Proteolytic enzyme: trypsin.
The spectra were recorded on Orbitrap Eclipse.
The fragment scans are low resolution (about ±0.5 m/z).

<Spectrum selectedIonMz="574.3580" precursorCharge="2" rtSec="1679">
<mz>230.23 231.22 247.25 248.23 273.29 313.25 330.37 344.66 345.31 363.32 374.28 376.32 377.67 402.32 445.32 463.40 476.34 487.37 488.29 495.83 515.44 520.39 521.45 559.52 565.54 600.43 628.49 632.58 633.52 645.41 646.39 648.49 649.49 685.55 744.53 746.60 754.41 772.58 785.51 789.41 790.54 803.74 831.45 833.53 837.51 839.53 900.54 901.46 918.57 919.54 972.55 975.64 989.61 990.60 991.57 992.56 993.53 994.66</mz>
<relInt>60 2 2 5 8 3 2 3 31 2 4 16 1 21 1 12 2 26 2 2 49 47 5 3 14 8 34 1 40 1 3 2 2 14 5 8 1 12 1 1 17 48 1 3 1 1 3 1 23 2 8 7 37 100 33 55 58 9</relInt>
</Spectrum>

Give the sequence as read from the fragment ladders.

The precursor appears at m/z 574.3580 with charge 2+; its neutral mass is 1146.701 Da.

Reading the y ions from the C-terminus, with water plus a proton (19.018) as the start:
y1 376.32: +357.30 = K(+229.16)
y2 463.40: +87.08 = S
y3 520.39: +56.99 = G
y4 633.52: +113.13 = L/I
y5 746.60: +113.08 = L/I
y6 803.74: +57.14 = G
Taking the last y ion from MH+ leaves 343.97 = D with the terminal +229.16

b series, N-terminal end first, starting from the mass of a proton (1.007):
b1 345.31: +344.30 = D with the terminal +229.16
b2 402.32: +57.01 = G
b3 515.44: +113.12 = L/I
b4 628.49: +113.05 = L/I
b5 685.55: +57.06 = G
b6 772.58: +87.03 = S
From the last b ion to the whole peptide (MH+ - H2O): 357.12 = K(+229.16)

This spectrum was matched to [+229.1629]-DGLLGSK[+229.1629], which has a computed mass of 1146.701 Da. These steps cannot tell L from I.

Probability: 0.99
Peak identities: b3 = 515.44, y6 = 803.74, y3 = 520.39, y4 = 633.52, b4 = 628.49, b1 = 345.31, a3 = 487.37, b2 = 402.32, y1 = 376.32, precursor-H2O^2 = 565.54, b5 = 685.55, y2 = 463.40, b6 = 772.58, y5 = 746.60, a4 = 600.43, a6 = 744.53, y3 isotope = 521.45, a2 = 374.28